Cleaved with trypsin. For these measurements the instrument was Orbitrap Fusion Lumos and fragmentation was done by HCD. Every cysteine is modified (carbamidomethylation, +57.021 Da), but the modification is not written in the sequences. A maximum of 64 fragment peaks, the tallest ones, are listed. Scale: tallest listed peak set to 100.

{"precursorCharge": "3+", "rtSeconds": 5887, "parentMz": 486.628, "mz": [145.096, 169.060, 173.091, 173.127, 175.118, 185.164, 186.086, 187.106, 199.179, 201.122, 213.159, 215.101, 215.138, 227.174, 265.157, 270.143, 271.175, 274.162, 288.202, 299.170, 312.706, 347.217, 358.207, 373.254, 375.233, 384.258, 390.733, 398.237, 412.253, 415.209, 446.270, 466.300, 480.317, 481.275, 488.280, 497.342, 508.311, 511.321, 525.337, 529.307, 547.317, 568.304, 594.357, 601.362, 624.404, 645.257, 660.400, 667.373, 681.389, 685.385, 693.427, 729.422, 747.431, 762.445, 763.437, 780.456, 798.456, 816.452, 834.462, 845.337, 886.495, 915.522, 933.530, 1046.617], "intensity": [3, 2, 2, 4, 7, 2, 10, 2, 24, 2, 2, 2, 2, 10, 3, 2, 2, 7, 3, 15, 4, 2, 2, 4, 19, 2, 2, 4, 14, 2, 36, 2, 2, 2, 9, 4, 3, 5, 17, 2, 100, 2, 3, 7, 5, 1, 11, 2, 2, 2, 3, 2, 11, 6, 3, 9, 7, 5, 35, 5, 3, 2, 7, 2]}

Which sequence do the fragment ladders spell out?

Precursor at m/z 486.628 and 3+, hence neutral mass 1456.862 Da.

y series, C-terminal end first, starting from the mass of water plus a proton (19.018):
y1 175.118: +156.100 = R
y2 288.202: +113.084 = L/I
y3 375.233: +87.031 = S
y4 446.270: +71.037 = A
y5 547.317: +101.047 = T
y6 660.400: +113.083 = L/I
y7 747.431: +87.031 = S
y8 834.462: +87.031 = S
y9 933.530: +99.068 = V
y10 1046.617: +113.087 = L/I
Beyond the last y ion, up to the whole peptide (MH+): 411.25 = an unassigned stretch

With a proton (1.007) as the starting point, the b ladder from the N-terminus reads:
b2 227.174: +226.167 = a mass that would fit L/I + L/I
b4 412.253: +185.079 = a gap consistent with A + N, or G + Q
b5 525.337: +113.084 = L/I
b6 624.404: +99.067 = V

Combined: {226.167}{185.079}LVSSLTASLR. These steps give only the mass of each gap. L = Leu or Ile.

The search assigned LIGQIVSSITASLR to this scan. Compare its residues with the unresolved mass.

Gap 226.167 -> LI (226.168)
Gap 185.079 -> GQ (185.080)
Total: 1456.861 Da calculated, 1456.862 Da from the precursor.

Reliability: 99%
Explained peaks: 145.10 (TA-CO internal) | 173.09 (TA internal) | 173.13 (SI-CO internal) | 175.12 (y1) | 185.16 (IV-CO internal) | 186.09 (GQ internal) | 187.11 (VS internal) | 199.18 (a2) | 201.12 (SI internal) | 213.16 (IV internal) | 215.14 (IT internal) | 227.17 (b2) | 265.16 (y5-H2O++) | 271.18 (y2-NH3) | 274.16 (y5++) | 288.20 (y2) | 299.17 (IGQ internal) | 358.21 (y3-NH3) | 375.23 (y3) | 384.26 (a4) | 398.24 (GQIV internal) | 412.25 (b4) | 446.27 (y4) | 497.34 (a5) | 508.31 (b5-NH3) | 525.34 (b5) | 529.31 (y5-H2O) | 547.32 (y5) | 624.40 (b6) | 660.40 (y6) | 693.43 (b7-H2O) | 729.42 (y7-H2O) | 747.43 (y7) | 780.46 (b8-H2O) | 816.45 (y8-H2O) | 834.46 (y8) | 915.52 (y9-H2O) | 933.53 (y9) | 1046.62 (y10)